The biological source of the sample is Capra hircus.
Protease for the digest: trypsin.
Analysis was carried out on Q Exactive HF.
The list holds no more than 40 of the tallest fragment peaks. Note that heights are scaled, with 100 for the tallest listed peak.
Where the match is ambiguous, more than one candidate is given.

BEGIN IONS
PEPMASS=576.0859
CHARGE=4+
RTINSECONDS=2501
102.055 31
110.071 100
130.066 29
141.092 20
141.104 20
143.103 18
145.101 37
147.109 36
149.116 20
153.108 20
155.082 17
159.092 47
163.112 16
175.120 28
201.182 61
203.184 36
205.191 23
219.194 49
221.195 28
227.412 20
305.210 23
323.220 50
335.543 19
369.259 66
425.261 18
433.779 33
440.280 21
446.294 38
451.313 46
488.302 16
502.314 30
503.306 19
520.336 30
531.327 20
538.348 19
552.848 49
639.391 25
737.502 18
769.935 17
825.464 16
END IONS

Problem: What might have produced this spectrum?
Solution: (itraq8)-K(itraq8)PGVNVASDWTIHLR, confident, 99%

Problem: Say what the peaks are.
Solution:
110.071: imm H
159.092: imm W
175.120: y1
305.210: tag ion
369.259: b1++
425.261: y3
446.294: b3++
520.336: y4-H2O
538.348: y4
552.848: b5++
639.391: y5
737.502: b1
825.464: y6

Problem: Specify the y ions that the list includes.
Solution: y1, y3, y4, y5 and y6.

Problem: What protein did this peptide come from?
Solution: Neutral alpha-glucosidase AB (GANAB, A0A452FP43), residues 952 to 966; the same sequence is also encoded elsewhere (other genes: 2).

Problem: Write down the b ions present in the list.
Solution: b1, b3 and b5.

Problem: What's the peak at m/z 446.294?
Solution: That's b3++ at m/z 446.294, in other words the first 3 residues (KPG), charge 2+.